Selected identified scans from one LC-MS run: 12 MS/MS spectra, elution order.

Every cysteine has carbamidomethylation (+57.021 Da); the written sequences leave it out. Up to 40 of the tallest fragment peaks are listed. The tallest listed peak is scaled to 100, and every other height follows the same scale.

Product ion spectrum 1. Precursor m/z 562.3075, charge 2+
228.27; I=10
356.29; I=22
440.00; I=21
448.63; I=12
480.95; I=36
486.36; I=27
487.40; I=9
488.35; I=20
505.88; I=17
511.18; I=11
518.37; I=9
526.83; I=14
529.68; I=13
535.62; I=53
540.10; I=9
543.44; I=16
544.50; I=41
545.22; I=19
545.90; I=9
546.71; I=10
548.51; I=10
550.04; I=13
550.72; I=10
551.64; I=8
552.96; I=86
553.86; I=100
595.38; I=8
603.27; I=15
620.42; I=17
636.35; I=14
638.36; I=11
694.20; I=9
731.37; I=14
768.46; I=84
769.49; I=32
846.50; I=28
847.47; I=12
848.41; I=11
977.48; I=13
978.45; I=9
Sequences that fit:
1. INQPGQPLEK: 0.99
Bonds covered: 5 of 9
Assignments:
228.27; I=10 = b2
356.29; I=22 = b3
440.00; I=21 = ?
448.63; I=12 = ?
480.95; I=36 = ?
486.36; I=27 = y4
487.40; I=9 = y4 isotope
488.35; I=20 = ?
505.88; I=17 = y9²⁺
511.18; I=11 = ?
518.37; I=9 = ?
526.83; I=14 = ?
529.68; I=13 = ?
535.62; I=53 = ?
540.10; I=9 = ?
543.44; I=16 = ?
544.50; I=41 = ?
545.22; I=19 = ?
545.90; I=9 = ?
546.71; I=10 = ?
548.51; I=10 = ?
550.04; I=13 = ?
550.72; I=10 = ?
551.64; I=8 = ?
552.96; I=86 = parent-H2O²⁺
553.86; I=100 = ?
595.38; I=8 = ?
603.27; I=15 = ?
620.42; I=17 = b6-H2O
636.35; I=14 = ?
638.36; I=11 = b6
694.20; I=9 = ?
731.37; I=14 = ?
768.46; I=84 = y7
769.49; I=32 = y7 isotope
846.50; I=28 = ?
847.47; I=12 = ?
848.41; I=11 = ?
977.48; I=13 = b9
978.45; I=9 = b9 isotope

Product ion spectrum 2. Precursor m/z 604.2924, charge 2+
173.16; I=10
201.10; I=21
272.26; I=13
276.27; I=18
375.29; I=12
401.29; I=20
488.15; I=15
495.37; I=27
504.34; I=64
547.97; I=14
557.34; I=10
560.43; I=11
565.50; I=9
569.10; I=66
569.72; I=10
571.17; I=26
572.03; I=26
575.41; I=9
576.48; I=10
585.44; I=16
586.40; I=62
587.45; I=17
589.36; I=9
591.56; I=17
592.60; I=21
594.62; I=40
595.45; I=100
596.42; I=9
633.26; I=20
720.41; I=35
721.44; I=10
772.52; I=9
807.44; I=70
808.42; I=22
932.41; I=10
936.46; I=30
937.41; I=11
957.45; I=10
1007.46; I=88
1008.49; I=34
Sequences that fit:
1. SIAESSEEVTR: 0.99
Bonds covered: 8 of 10
Assignments:
173.16; I=10 = a2
201.10; I=21 = b2
272.26; I=13 = b3
276.27; I=18 = y2
375.29; I=12 = y3
401.29; I=20 = b4
488.15; I=15 = b5
495.37; I=27 = ?
504.34; I=64 = y4
547.97; I=14 = ?
557.34; I=10 = b6-H2O
560.43; I=11 = ?
565.50; I=9 = ?
569.10; I=66 = ?
569.72; I=10 = ?
571.17; I=26 = ?
572.03; I=26 = ?
575.41; I=9 = b6
576.48; I=10 = ?
585.44; I=16 = ?
586.40; I=62 = ?
587.45; I=17 = ?
589.36; I=9 = ?
591.56; I=17 = ?
592.60; I=21 = ?
594.62; I=40 = ?
595.45; I=100 = parent-H2O²⁺
596.42; I=9 = ?
633.26; I=20 = y5
720.41; I=35 = y6
721.44; I=10 = y6 isotope
772.52; I=9 = ?
807.44; I=70 = y7
808.42; I=22 = y7 isotope
932.41; I=10 = b9
936.46; I=30 = y8
937.41; I=11 = y8 isotope
957.45; I=10 = ?
1007.46; I=88 = y9
1008.49; I=34 = y9 isotope

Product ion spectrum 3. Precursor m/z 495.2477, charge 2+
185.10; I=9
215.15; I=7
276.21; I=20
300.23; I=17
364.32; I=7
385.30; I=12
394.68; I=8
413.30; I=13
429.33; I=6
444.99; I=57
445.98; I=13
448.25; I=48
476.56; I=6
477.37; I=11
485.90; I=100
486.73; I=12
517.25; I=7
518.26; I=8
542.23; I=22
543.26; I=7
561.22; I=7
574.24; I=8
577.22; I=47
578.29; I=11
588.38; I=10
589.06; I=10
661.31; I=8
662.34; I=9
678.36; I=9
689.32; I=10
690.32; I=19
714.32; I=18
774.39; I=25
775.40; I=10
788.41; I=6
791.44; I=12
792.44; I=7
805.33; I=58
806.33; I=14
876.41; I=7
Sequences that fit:
1. LADLEGDTR: 0.99
Bonds covered: 6 of 8
Assignments:
185.10; I=9 = b2
215.15; I=7 = ?
276.21; I=20 = y2
300.23; I=17 = b3
364.32; I=7 = ?
385.30; I=12 = ?
394.68; I=8 = ?
413.30; I=13 = b4
429.33; I=6 = ?
444.99; I=57 = ?
445.98; I=13 = ?
448.25; I=48 = y4
476.56; I=6 = ?
477.37; I=11 = ?
485.90; I=100 = parent-H2O²⁺
486.73; I=12 = ?
517.25; I=7 = ?
518.26; I=8 = ?
542.23; I=22 = b5
543.26; I=7 = b5 isotope
561.22; I=7 = ?
574.24; I=8 = ?
577.22; I=47 = y5
578.29; I=11 = y5 isotope
588.38; I=10 = ?
589.06; I=10 = ?
661.31; I=8 = ?
662.34; I=9 = ?
678.36; I=9 = ?
689.32; I=10 = ?
690.32; I=19 = y6
714.32; I=18 = b7
774.39; I=25 = ?
775.40; I=10 = ?
788.41; I=6 = y7-NH3
791.44; I=12 = ?
792.44; I=7 = ?
805.33; I=58 = y7
806.33; I=14 = y7 isotope
876.41; I=7 = y8

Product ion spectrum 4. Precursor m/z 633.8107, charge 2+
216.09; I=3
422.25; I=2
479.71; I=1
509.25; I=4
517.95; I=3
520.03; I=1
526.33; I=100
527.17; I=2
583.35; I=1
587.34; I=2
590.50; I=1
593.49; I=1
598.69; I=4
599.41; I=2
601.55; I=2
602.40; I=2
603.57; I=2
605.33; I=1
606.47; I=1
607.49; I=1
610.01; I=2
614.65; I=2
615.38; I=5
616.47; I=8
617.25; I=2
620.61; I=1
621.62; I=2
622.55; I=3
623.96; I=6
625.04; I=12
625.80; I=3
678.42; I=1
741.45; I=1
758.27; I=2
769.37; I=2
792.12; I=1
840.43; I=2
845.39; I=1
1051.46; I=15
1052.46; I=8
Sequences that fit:
1. TNPNAM(+15.99)LSFQK: 0.99
Bonds covered: 3 of 10
Assignments:
216.09; I=3 = b2
422.25; I=2 = y3
479.71; I=1 = ?
509.25; I=4 = y4
517.95; I=3 = ?
520.03; I=1 = ?
526.33; I=100 = y9²⁺
527.17; I=2 = ?
583.35; I=1 = ?
587.34; I=2 = ?
590.50; I=1 = ?
593.49; I=1 = ?
598.69; I=4 = ?
599.41; I=2 = ?
601.55; I=2 = ?
602.40; I=2 = ?
603.57; I=2 = ?
605.33; I=1 = ?
606.47; I=1 = ?
607.49; I=1 = ?
610.01; I=2 = ?
614.65; I=2 = ?
615.38; I=5 = ?
616.47; I=8 = ?
617.25; I=2 = ?
620.61; I=1 = ?
621.62; I=2 = ?
622.55; I=3 = ?
623.96; I=6 = ?
625.04; I=12 = parent-H2O²⁺
625.80; I=3 = ?
678.42; I=1 = ?
741.45; I=1 = ?
758.27; I=2 = ?
769.37; I=2 = ?
792.12; I=1 = ?
840.43; I=2 = ?
845.39; I=1 = b8
1051.46; I=15 = y9
1052.46; I=8 = y9 isotope

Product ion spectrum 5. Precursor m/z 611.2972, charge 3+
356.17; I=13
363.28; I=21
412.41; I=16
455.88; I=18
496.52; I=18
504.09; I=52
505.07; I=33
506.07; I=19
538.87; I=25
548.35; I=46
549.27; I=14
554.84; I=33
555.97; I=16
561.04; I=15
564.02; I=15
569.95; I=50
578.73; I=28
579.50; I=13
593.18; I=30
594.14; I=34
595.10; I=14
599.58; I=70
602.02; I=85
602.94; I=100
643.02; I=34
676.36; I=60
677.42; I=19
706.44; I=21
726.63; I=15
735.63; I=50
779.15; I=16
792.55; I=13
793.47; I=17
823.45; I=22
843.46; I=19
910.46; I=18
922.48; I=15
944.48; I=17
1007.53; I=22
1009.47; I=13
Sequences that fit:
1. GIHPTSISESFQNASEK: 0.99
Bonds covered: 9 of 16
Assignments:
356.17; I=13 = ?
363.28; I=21 = y3
412.41; I=16 = y7²⁺
455.88; I=18 = y8²⁺
496.52; I=18 = b10-H2O²⁺
504.09; I=52 = ?
505.07; I=33 = ?
506.07; I=19 = ?
538.87; I=25 = ?
548.35; I=46 = y5
549.27; I=14 = y5 isotope
554.84; I=33 = y15³⁺ or y10-H2O²⁺
555.97; I=16 = ?
561.04; I=15 = ?
564.02; I=15 = y10²⁺
569.95; I=50 = b11-H2O²⁺
578.73; I=28 = b11²⁺
579.50; I=13 = ?
593.18; I=30 = ?
594.14; I=34 = ?
595.10; I=14 = ?
599.58; I=70 = ?
602.02; I=85 = ?
602.94; I=100 = ?
643.02; I=34 = b12²⁺
676.36; I=60 = y6
677.42; I=19 = y6 isotope
706.44; I=21 = b7
726.63; I=15 = b14-H2O²⁺
735.63; I=50 = b14²⁺
779.15; I=16 = b15²⁺
792.55; I=13 = ?
793.47; I=17 = b8
823.45; I=22 = y7
843.46; I=19 = b16²⁺
910.46; I=18 = y8
922.48; I=15 = b9
944.48; I=17 = ?
1007.53; I=22 = ?
1009.47; I=13 = b10

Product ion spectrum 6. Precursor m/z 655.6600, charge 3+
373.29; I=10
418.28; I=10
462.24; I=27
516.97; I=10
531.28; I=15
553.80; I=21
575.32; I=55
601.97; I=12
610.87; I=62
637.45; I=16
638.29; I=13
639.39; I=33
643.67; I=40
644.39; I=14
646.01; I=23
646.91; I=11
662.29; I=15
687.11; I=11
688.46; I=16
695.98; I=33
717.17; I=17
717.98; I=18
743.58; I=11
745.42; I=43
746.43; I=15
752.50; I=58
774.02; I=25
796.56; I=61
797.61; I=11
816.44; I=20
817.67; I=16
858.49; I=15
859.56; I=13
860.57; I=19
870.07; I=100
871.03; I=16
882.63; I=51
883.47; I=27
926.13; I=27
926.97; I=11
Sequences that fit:
1. QHIGESPAEAEAGLLDTAR: 0.90
Bonds covered: 6 of 18
Assignments:
373.29; I=10 = y7²⁺
418.28; I=10 = ?
462.24; I=27 = y4
516.97; I=10 = ?
531.28; I=15 = ?
553.80; I=21 = ?
575.32; I=55 = y5
601.97; I=12 = b12-H2O²⁺
610.87; I=62 = b12²⁺
637.45; I=16 = ?
638.29; I=13 = ?
639.39; I=33 = b13²⁺
643.67; I=40 = ?
644.39; I=14 = ?
646.01; I=23 = ?
646.91; I=11 = ?
662.29; I=15 = ?
687.11; I=11 = ?
688.46; I=16 = y6
695.98; I=33 = b14²⁺
717.17; I=17 = ?
717.98; I=18 = ?
743.58; I=11 = ?
745.42; I=43 = y7
746.43; I=15 = y7 isotope
752.50; I=58 = b15²⁺
774.02; I=25 = ?
796.56; I=61 = ?
797.61; I=11 = ?
816.44; I=20 = y8
817.67; I=16 = ?
858.49; I=15 = ?
859.56; I=13 = ?
860.57; I=19 = b17²⁺
870.07; I=100 = ?
871.03; I=16 = ?
882.63; I=51 = ?
883.47; I=27 = ?
926.13; I=27 = ?
926.97; I=11 = ?

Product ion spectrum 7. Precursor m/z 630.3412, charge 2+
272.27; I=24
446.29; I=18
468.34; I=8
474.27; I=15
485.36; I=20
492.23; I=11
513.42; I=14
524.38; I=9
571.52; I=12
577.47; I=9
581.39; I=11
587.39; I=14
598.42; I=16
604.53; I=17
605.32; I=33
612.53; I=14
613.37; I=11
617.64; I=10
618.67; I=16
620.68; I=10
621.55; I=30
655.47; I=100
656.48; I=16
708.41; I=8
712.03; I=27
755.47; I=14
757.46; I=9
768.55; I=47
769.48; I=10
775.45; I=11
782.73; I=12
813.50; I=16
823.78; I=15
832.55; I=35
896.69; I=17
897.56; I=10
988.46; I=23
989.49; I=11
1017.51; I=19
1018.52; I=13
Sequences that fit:
1. SFEGAIGINVPR: 0.99
Bonds covered: 7 of 11
Assignments:
272.27; I=24 = y2
446.29; I=18 = ?
468.34; I=8 = y4-NH3
474.27; I=15 = b5-H2O
485.36; I=20 = y4
492.23; I=11 = b5
513.42; I=14 = y10²⁺
524.38; I=9 = ?
571.52; I=12 = ?
577.47; I=9 = ?
581.39; I=11 = y5-NH3
587.39; I=14 = b6-H2O
598.42; I=16 = y5
604.53; I=17 = ?
605.32; I=33 = b6
612.53; I=14 = ?
613.37; I=11 = ?
617.64; I=10 = ?
618.67; I=16 = ?
620.68; I=10 = ?
621.55; I=30 = parent-H2O²⁺
655.47; I=100 = y6
656.48; I=16 = y6 isotope
708.41; I=8 = ?
712.03; I=27 = ?
755.47; I=14 = ?
757.46; I=9 = b8-H2O
768.55; I=47 = y7
769.48; I=10 = y7 isotope
775.45; I=11 = b8
782.73; I=12 = ?
813.50; I=16 = ?
823.78; I=15 = ?
832.55; I=35 = ?
896.69; I=17 = y9
897.56; I=10 = y9 isotope
988.46; I=23 = b10
989.49; I=11 = b10 isotope
1017.51; I=19 = ?
1018.52; I=13 = ?

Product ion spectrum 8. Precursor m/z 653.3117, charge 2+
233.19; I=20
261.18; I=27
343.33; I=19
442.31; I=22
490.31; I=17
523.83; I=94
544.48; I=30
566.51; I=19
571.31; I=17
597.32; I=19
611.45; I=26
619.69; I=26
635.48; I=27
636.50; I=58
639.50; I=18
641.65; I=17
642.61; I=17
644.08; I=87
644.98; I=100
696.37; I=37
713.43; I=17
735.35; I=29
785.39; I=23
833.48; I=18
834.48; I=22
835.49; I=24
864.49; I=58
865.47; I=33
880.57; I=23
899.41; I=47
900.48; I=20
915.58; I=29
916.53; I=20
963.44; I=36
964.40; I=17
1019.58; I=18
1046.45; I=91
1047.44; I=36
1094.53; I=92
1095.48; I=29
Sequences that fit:
1. DGGLVEALDDSSK: 0.90
Bonds covered: 3 of 12
Assignments:
233.19; I=20 = ?
261.18; I=27 = ?
343.33; I=19 = b4
442.31; I=22 = b5
490.31; I=17 = ?
523.83; I=94 = ?
544.48; I=30 = ?
566.51; I=19 = ?
571.31; I=17 = b6
597.32; I=19 = ?
611.45; I=26 = ?
619.69; I=26 = ?
635.48; I=27 = ?
636.50; I=58 = ?
639.50; I=18 = ?
641.65; I=17 = ?
642.61; I=17 = ?
644.08; I=87 = parent-H2O²⁺
644.98; I=100 = ?
696.37; I=37 = ?
713.43; I=17 = ?
735.35; I=29 = y7
785.39; I=23 = ?
833.48; I=18 = ?
834.48; I=22 = ?
835.49; I=24 = ?
864.49; I=58 = y8
865.47; I=33 = y8 isotope
880.57; I=23 = ?
899.41; I=47 = ?
900.48; I=20 = ?
915.58; I=29 = ?
916.53; I=20 = ?
963.44; I=36 = y9
964.40; I=17 = y9 isotope
1019.58; I=18 = ?
1046.45; I=91 = ?
1047.44; I=36 = ?
1094.53; I=92 = ?
1095.48; I=29 = ?

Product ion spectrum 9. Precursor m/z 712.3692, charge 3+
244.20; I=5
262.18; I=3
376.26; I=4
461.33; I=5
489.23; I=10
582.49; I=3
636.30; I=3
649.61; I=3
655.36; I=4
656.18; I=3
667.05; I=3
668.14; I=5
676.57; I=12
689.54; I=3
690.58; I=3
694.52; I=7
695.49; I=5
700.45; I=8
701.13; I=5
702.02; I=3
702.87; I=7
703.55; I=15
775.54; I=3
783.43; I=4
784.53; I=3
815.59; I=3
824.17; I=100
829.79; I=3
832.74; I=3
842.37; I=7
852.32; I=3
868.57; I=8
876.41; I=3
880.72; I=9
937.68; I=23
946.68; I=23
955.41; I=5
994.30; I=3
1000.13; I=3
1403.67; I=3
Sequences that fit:
1. FNNLPVVGSPWHVEVTDPK: 0.90
Bonds covered: 6 of 18
Assignments:
244.20; I=5 = ?
262.18; I=3 = b2
376.26; I=4 = b3
461.33; I=5 = a4
489.23; I=10 = b4
582.49; I=3 = ?
636.30; I=3 = ?
649.61; I=3 = ?
655.36; I=4 = ?
656.18; I=3 = ?
667.05; I=3 = ?
668.14; I=5 = ?
676.57; I=12 = y12²⁺
689.54; I=3 = ?
690.58; I=3 = ?
694.52; I=7 = ?
695.49; I=5 = ?
700.45; I=8 = ?
701.13; I=5 = ?
702.02; I=3 = ?
702.87; I=7 = ?
703.55; I=15 = ?
775.54; I=3 = y14²⁺
783.43; I=4 = ?
784.53; I=3 = ?
815.59; I=3 = ?
824.17; I=100 = y15²⁺
829.79; I=3 = ?
832.74; I=3 = ?
842.37; I=7 = ?
852.32; I=3 = ?
868.57; I=8 = ?
876.41; I=3 = ?
880.72; I=9 = y16²⁺
937.68; I=23 = y17²⁺ or b17-H2O²⁺
946.68; I=23 = b17²⁺
955.41; I=5 = ?
994.30; I=3 = ?
1000.13; I=3 = ?
1403.67; I=3 = ?

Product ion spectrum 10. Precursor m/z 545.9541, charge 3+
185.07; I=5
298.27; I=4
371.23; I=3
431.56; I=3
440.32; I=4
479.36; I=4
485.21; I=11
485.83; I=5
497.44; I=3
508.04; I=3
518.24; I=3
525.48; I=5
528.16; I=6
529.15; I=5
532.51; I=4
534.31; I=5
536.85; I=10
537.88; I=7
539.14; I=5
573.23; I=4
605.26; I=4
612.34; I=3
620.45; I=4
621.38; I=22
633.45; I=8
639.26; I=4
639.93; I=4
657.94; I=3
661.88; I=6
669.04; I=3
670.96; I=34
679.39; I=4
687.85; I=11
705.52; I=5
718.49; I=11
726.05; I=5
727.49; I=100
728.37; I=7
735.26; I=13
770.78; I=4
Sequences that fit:
1. LISFGSNVDANFVPR: 0.90
Bonds covered: 4 of 14
Assignments:
185.07; I=5 = ?
298.27; I=4 = ?
371.23; I=3 = y3
431.56; I=3 = ?
440.32; I=4 = ?
479.36; I=4 = ?
485.21; I=11 = ?
485.83; I=5 = ?
497.44; I=3 = ?
508.04; I=3 = ?
518.24; I=3 = ?
525.48; I=5 = ?
528.16; I=6 = ?
529.15; I=5 = ?
532.51; I=4 = ?
534.31; I=5 = ?
536.85; I=10 = ?
537.88; I=7 = ?
539.14; I=5 = ?
573.23; I=4 = ?
605.26; I=4 = b6
612.34; I=3 = ?
620.45; I=4 = ?
621.38; I=22 = ?
633.45; I=8 = ?
639.26; I=4 = ?
639.93; I=4 = ?
657.94; I=3 = ?
661.88; I=6 = y12²⁺
669.04; I=3 = ?
670.96; I=34 = ?
679.39; I=4 = ?
687.85; I=11 = ?
705.52; I=5 = y13²⁺
718.49; I=11 = ?
726.05; I=5 = ?
727.49; I=100 = ?
728.37; I=7 = ?
735.26; I=13 = ?
770.78; I=4 = ?

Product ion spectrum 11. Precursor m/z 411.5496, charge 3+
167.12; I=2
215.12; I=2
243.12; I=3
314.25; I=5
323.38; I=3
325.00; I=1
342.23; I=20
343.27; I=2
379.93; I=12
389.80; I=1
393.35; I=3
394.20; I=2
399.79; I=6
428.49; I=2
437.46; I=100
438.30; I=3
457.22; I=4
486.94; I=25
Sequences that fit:
1. EMVDLHTLFK: 0.90
Bonds covered: 4 of 9
Assignments:
167.12; I=2 = ?
215.12; I=2 = ?
243.12; I=3 = b2-H2O
314.25; I=5 = y5-H2O²⁺
323.38; I=3 = y5²⁺
325.00; I=1 = ?
342.23; I=20 = b3-H2O
343.27; I=2 = ?
379.93; I=12 = y6²⁺
389.80; I=1 = ?
393.35; I=3 = ?
394.20; I=2 = ?
399.79; I=6 = ?
428.49; I=2 = ?
437.46; I=100 = y7²⁺
438.30; I=3 = ?
457.22; I=4 = b4-H2O
486.94; I=25 = y8²⁺

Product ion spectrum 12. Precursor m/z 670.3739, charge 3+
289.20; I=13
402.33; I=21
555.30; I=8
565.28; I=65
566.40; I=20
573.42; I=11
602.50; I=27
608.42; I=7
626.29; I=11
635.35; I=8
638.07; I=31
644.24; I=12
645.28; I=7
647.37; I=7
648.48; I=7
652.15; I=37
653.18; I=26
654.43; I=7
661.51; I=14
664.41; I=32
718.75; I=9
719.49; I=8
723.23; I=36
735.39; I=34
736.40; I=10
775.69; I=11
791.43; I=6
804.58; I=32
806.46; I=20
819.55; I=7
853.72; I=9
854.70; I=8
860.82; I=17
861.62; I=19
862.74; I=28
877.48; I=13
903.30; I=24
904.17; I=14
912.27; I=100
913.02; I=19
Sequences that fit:
1. SVVSSLAFDLLAAAVYLNR: 0.99
Bonds covered: 13 of 18; Organism: Magallana gigas
Assignments:
289.20; I=13 = y2
402.33; I=21 = y3
555.30; I=8 = b6-H2O
565.28; I=65 = y4
566.40; I=20 = y4 isotope
573.42; I=11 = b6
602.50; I=27 = b12²⁺
608.42; I=7 = ?
626.29; I=11 = b7-H2O
635.35; I=8 = ?
638.07; I=31 = b13²⁺
644.24; I=12 = b7
645.28; I=7 = ?
647.37; I=7 = y5-NH3
648.48; I=7 = ?
652.15; I=37 = ?
653.18; I=26 = ?
654.43; I=7 = ?
661.51; I=14 = ?
664.41; I=32 = y5
718.75; I=9 = ?
719.49; I=8 = ?
723.23; I=36 = b15²⁺
735.39; I=34 = y6
736.40; I=10 = y6 isotope
775.69; I=11 = y14²⁺
791.43; I=6 = b8
804.58; I=32 = b16²⁺
806.46; I=20 = y7
819.55; I=7 = ?
853.72; I=9 = ?
854.70; I=8 = ?
860.82; I=17 = ?
861.62; I=19 = ?
862.74; I=28 = y16²⁺
877.48; I=13 = y8
903.30; I=24 = ?
904.17; I=14 = ?
912.27; I=100 = y17²⁺
913.02; I=19 = ?

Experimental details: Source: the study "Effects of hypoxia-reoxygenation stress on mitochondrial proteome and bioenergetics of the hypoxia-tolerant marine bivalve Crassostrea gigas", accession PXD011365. This sample is of Magallana gigas origin. The sample: material: gill mitochondria; extract: phosphoprotein-enriched mitochondrial proteins. Digestion: trypsin. Fragmentation: CID. Fragment tolerance: 0.5 m/z.